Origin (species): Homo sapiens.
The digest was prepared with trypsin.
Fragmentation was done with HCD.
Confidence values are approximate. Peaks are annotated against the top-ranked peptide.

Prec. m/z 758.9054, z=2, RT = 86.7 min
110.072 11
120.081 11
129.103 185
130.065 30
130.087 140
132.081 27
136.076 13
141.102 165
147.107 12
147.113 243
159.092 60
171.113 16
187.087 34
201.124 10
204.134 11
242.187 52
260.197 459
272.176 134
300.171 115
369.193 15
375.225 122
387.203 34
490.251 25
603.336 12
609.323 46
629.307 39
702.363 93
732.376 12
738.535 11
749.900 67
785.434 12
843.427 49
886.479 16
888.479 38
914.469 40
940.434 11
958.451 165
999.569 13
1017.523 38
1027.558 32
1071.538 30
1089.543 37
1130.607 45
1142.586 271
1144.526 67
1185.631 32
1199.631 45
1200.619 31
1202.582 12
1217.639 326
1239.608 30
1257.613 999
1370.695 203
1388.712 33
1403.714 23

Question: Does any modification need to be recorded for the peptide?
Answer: No.

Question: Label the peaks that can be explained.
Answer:
147.113	y(1)
260.197	y(2)
375.225	y(3)
490.251	y(4)
603.336	y(5)
732.376	y(6)
888.479	y(7)
1017.523	y(8)
1130.607	y(9)
1217.639	y(10)
609.323	y(10)++
1403.714	y(11)
702.363	y(11)++
300.171	b(2)
387.203	b(3)
785.434	b(6)
914.469	b(7)
1027.558	b(8)
1142.586	b(9)
1257.613	b(10)
629.307	b(10)++
1370.695	b(11)
129.103	y(1)-H2O
130.087	y(1)-NH3
242.187	y(2)-H2O
1199.631	y(10)-H2O
1200.619	y(10)-NH3
369.193	b(3)-H2O
1239.608	b(10)-H2O
272.176	a(2)
886.479	a(7)
999.569	a(8)
749.900	precursor-H2O++
201.124	SL internal
159.092	imm W

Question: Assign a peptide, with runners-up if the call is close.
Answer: LWSLERELDDLK [confident, 99%]